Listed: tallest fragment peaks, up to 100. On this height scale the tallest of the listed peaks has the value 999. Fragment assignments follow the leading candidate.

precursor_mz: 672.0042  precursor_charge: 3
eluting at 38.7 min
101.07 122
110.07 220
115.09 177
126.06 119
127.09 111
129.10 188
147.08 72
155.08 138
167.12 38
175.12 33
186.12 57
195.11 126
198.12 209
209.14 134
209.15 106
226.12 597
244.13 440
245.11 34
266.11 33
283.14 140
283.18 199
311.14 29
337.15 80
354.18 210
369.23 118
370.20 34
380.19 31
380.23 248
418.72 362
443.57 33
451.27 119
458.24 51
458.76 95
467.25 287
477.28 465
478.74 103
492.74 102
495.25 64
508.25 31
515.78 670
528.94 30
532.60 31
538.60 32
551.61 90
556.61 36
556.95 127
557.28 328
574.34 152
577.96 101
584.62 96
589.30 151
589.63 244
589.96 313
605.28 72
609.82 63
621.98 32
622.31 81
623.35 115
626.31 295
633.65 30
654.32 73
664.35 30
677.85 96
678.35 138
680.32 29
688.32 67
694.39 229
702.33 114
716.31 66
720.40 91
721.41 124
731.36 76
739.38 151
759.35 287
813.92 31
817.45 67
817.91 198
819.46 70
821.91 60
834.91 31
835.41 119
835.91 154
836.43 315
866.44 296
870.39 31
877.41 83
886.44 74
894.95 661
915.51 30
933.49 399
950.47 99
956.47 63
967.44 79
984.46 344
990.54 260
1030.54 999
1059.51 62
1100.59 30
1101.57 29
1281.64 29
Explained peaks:
* 739.38 = y7
* 370.20 = y7++
* 836.43 = y8 +P
* 418.72 = y8++
* 933.49 = y9 +P
* 467.25 = y9++
* 1030.54 = y10 +P
* 515.78 = y10++
* 1281.64 = y13 +GGH
* 817.91 = y16++ +PQQ
* 866.44 = y17++ +P
* 577.96 = y17+++
* 894.95 = y18++ +G
* 226.12 = b2 +PQ
* 283.14 = b3 +G
* 380.19 = b4 +P
* 984.46 = b10
* 492.74 = b10++
* 886.44 = y18-NH3++
* 950.47 = y19-NH3++
* 266.11 = b3-NH3
* 967.44 = b10-NH3
* 198.12 = a2
* 956.47 = a10
* 127.09 = internal GP-CO
* 155.08 = internal GP
* 167.12 = internal PP-CO
* 195.11 = internal PP
* 354.18 = internal PQQ
* 508.25 = internal PPQQG
* 605.28 = internal PQQGGH
* 664.35 = internal PQGRPQ
* 101.07 = immonium Q
* 110.07 = immonium H
Ranking:
1. PQGPPQQGGHPPPPQGRPQG, 90%
Mods: none
Monoisotopic mass: 2012.9929 Da
Mass error: -1.1 ppm
Organism: Homo sapiens
Precursor neutral mass: 2012.991 Da

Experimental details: Organism of origin: Homo sapiens. Sample details: material: stimulated saliva; extract: LysC and trypsin digest; method: nano-LC C18 reversed phase, Q Exactive HF, top12 DDA HCD. Fragmentation method: HCD.